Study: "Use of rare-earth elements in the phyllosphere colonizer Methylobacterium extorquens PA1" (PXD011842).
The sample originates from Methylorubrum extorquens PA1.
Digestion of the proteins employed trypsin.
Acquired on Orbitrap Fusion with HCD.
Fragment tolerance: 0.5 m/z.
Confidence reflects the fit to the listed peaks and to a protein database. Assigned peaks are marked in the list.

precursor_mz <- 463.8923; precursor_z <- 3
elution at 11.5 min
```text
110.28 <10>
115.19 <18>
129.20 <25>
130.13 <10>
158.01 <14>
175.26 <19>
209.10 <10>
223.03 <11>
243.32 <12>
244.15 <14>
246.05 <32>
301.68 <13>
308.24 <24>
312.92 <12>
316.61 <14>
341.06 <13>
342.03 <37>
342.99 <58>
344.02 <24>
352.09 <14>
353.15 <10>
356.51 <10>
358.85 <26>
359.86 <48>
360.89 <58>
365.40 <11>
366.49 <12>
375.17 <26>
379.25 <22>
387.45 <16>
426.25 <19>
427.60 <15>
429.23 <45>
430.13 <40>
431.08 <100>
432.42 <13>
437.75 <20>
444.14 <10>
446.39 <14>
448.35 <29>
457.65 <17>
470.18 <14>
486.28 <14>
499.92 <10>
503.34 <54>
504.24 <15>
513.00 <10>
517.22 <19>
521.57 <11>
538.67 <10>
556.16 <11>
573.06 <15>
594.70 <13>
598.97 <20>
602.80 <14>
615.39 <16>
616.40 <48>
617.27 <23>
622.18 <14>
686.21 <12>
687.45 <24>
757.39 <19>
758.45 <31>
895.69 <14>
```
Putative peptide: no reliable match
Observed mass: 1388.655 Da